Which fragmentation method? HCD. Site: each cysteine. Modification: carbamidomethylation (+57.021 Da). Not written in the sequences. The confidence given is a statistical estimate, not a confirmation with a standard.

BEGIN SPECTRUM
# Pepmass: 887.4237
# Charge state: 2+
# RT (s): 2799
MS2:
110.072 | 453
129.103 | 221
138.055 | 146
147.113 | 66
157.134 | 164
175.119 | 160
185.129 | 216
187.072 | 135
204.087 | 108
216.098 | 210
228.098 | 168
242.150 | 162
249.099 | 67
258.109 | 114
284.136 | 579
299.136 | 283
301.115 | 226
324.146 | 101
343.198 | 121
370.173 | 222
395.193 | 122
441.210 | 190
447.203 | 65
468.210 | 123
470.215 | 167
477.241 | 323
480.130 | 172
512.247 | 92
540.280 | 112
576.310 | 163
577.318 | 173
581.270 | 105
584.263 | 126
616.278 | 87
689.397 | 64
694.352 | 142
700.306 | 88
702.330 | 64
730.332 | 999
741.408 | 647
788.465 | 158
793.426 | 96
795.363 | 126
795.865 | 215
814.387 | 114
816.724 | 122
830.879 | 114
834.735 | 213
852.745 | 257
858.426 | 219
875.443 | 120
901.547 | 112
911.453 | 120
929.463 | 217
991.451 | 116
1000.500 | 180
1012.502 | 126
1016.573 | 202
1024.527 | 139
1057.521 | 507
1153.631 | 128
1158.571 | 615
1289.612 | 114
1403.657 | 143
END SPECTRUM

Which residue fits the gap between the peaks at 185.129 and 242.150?
They sit 57.021 apart, and that matches glycine (G) (residue mass 57.021).

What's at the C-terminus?
Glutamine, symbol Q.

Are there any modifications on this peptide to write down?
None to report.

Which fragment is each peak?
284.136 -> y2 +HQ, 470.215 -> y3 +W, 730.332 -> y5 +PY, 858.426 -> y6 +K, 929.463 -> y7 +A, 1000.500 -> y8 +A, 1057.521 -> y9 +G, 1158.571 -> y10 +T, 1289.612 -> y11 +M, 1403.657 -> y12 +N, 702.330 -> y12^2, 795.363 -> y14^2 +GE, 830.879 -> y15^2 +A, 185.129 -> b2 +LA, 242.150 -> b3 +G, 616.278 -> b6 +ENM, 814.387 -> b15^2, 468.210 -> b5-17, 157.134 -> a2, 187.072 -> int. GE, 258.109 -> int. AGE, 301.115 -> int. GEN, 324.146 -> int. WH, 447.203 -> int. PYW, 584.263 -> int. PYWH, 110.072 -> imm. H, 795.865 -> y14^2+i

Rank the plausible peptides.
LAGENMTGAAKPYWHQ, probability 99%

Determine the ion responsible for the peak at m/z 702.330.
Ion y12^2 is the peak at m/z 702.330: the last 12 residues (NMTGAAKPYWHQ), charge 2+.

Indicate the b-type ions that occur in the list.
b2, b3, b6 and b15.